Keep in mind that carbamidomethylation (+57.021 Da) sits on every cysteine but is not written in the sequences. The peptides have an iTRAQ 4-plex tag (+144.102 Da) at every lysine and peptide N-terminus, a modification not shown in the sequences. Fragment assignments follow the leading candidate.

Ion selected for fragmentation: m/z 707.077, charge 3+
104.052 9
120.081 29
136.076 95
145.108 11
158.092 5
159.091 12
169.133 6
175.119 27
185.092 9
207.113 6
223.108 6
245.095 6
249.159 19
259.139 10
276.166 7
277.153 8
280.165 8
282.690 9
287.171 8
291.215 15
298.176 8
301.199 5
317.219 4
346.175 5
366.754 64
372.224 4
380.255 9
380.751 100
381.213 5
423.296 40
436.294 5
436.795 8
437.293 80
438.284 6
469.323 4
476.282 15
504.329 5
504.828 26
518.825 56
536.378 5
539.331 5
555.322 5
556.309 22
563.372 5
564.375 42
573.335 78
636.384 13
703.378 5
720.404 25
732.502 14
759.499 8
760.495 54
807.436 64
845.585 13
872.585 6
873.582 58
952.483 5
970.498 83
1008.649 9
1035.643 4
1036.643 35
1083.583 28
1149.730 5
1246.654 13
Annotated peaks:
175.119 → y1
276.166 → y2
476.282 → y4
573.335 → y5
287.171 → y5^2+
720.404 → y6
807.436 → y7
970.498 → y8
1083.583 → y9
1246.654 → y10
564.375 → b2
282.690 → b2^2+
760.495 → b4
380.751 → b4^2+
873.582 → b5
437.293 → b5^2+
1036.643 → b6
518.825 → b6^2+
1149.730 → b7
158.092 → y1-17
259.139 → y2-17
372.224 → y3-17
555.322 → y5-18
556.309 → y5-17
703.378 → y6-17
952.483 → y8-18
536.378 → a2
732.502 → a4
845.585 → a5
1008.649 → a6
185.092 → PS internal
249.159 → IY-28 internal
277.153 → IY internal
280.165 → PSL-18 internal
298.176 → PSL internal
469.323 → KPV internal
120.081 → F immonium
136.076 → Y immonium
145.108 → cleaved tag
Interpretation: FKPVIYIYSFPSLTR
Posterior probability: 99%
Other contenders: none close
Mods: only the fixed ones | Elemental formula: C99[13C]6H159N21[15N]2O23 | Monoisotopic mass: 2118.2121 Da | Intensity explained: 79% | Bond coverage: 11 of 14 | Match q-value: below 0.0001 | Protein: Cilia- and flagella-associated protein 43 (Cfap43, E9Q7R9) | Residues: 103-117 | Observed mass: 2118.209 Da

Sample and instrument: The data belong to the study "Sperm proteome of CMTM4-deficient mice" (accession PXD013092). In terms of species, the sample is from Mus musculus. Sample conditions: material: sperm; itraq mix: Cmtm4 knockout and wild type. Proteins were proteolysed with trypsin. The experiment used Q Exactive as its mass spectrometer.